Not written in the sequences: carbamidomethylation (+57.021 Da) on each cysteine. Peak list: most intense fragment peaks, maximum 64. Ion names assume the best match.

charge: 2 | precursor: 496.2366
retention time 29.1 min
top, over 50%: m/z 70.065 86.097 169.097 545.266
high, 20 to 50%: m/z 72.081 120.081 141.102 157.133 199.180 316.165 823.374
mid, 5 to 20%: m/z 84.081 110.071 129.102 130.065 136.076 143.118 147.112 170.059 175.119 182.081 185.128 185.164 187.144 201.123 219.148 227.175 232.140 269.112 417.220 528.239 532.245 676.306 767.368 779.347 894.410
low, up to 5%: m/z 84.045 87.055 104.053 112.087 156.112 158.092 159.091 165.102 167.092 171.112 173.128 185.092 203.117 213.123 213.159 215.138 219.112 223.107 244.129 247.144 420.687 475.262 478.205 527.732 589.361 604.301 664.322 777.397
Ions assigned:
175.119: y1 +R
232.140: y2 +G
545.266: y5 +PSE
676.306: y6 +M
823.374: y7 +F
894.410: y8 +A
169.097: b2 +PA
316.165: b3 +F
158.092: y1-NH3
528.239: y5-NH3
141.102: a2
185.092: internal PS
219.112: internal AF
70.065: Imm-P
84.045: Imm-E-H2O
104.053: Imm-M
112.087: Imm-R-NH3
120.081: Imm-F
Putative peptide: PAFMPSEGR (confident)
PTMs: none
Elemental formula: C43H66N12O13S
Precursor mass error: -0.7 ppm
Backbone bonds with an ion: 6 of 8
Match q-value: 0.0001
Protein: Alpha-actinin-1 (ACTN1, P12814)
Position in protein: 351-359
Protein's organism: Homo sapiens
Measured neutral mass: 990.459 Da

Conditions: Sample: Homo sapiens. Sample details: material: saliva. The proteins were cleaved with trypsin. Instrument used: Q Exactive. Fragmentation used: HCD.